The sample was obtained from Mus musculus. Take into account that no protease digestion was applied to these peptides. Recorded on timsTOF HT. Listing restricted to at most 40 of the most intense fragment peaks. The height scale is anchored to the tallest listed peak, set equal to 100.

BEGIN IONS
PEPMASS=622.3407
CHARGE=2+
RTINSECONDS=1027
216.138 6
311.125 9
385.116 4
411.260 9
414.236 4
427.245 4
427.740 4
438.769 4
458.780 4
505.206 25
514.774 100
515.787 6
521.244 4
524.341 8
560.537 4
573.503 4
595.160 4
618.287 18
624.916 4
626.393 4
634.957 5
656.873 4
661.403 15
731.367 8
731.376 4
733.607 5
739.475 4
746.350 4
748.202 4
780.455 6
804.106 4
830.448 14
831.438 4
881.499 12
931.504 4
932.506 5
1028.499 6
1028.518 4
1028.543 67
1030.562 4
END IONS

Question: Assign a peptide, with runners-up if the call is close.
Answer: SKPTVILHGYE
How sure: 90%

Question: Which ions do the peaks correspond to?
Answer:
y9 2+ 514.774
y9 1028.543
y4 505.206
y5 618.287
internal PTVILH 661.403
y7 830.448
internal PTVI 411.260
y2 311.125
b2 216.138
b4 414.236
b6 626.393
b7 739.475
b8 2+ 438.769
y6 731.376
y8 931.504